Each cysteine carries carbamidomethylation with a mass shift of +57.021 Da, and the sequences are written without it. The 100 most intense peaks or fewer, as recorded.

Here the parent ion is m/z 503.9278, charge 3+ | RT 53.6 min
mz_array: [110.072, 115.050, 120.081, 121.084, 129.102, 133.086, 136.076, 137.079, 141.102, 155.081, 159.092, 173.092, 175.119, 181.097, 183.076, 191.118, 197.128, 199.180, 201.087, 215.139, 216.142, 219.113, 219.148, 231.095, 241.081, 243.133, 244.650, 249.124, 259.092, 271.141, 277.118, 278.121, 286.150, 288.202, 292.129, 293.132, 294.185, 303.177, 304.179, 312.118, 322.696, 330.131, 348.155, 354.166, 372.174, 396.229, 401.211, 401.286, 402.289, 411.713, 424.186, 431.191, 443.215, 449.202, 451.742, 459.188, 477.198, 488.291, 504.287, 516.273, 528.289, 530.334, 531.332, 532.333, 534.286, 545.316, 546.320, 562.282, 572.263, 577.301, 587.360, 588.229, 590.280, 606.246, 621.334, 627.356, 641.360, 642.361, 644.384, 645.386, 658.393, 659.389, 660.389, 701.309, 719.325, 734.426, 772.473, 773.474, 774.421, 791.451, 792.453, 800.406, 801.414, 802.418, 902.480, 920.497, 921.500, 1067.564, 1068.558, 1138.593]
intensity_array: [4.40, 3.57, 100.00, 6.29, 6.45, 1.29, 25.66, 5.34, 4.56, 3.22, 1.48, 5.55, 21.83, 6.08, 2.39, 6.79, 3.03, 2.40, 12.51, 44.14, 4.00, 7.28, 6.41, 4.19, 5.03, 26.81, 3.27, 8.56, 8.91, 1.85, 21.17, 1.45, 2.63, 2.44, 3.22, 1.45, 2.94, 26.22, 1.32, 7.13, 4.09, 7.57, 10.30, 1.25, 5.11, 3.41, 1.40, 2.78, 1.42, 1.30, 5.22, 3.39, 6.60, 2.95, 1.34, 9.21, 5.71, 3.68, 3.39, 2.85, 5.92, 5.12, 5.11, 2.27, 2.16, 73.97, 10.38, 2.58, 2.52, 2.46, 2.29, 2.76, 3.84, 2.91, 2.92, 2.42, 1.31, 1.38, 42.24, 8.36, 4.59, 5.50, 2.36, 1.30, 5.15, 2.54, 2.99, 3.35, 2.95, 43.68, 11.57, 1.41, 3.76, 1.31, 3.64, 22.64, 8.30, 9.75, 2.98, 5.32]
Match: LEEAFEFVK(gg)QR (very strong)
Chemical formula: C68H104N18O21
Precursor mass error: -0.5 ppm
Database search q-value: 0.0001
From protein: Dual specificity protein phosphatase 4 (Dusp4, Q8BFV3)
Residues: 307-317
Neutral mass: 1508.762 Da
Order taken from the database: L1-E2
What each peak is:
175.119: y1
303.177: y2
545.316: y3
644.384: y4
322.696: y4(2+)
791.451: y5
396.229: y5(2+)
920.497: y6
1067.564: y7
534.286: y7(2+)
1138.593: y8
243.133: b2
372.174: b3
443.215: b4
590.280: b5
719.325: b6
286.150: y2-NH3
528.289: y3-NH3
627.356: y4-NH3
774.421: y5-NH3
902.480: y6-H2O
451.742: y6-H2O(2+)
354.166: b3-H2O
572.263: b5-H2O
701.309: b6-H2O
215.139: a2
173.092: EA-CO internal
183.076: EA-H2O internal
191.118: AF-CO internal
201.087: EA internal
219.113: AF internal
231.095: EE-CO internal
241.081: EE-H2O internal
249.124: FE-CO internal
259.092: EE internal
277.118: FE internal
312.118: EEA-H2O internal
330.131: EEA internal
348.155: EAF internal
424.186: FEF internal
477.198: EEAF internal
120.081: imm. F
121.084: imm. F 13C
216.142: a2 13C
278.121: FE internal 13C
304.179: y2 13C
546.320: y3 13C
645.386: y4 13C
792.453: y5 13C
921.500: y6 13C
1068.558: y7 13C

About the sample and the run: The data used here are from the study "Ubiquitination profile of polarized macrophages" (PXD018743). The sample analysed here came from Mus musculus. Conditions of this sample: material: macrophages; treatment: vehicle (PBS); extract: K-ε-GG ubiquitin remnant peptide enrichment. Protease used: trypsin. Which instrument and fragmentation? Q Exactive and HCD.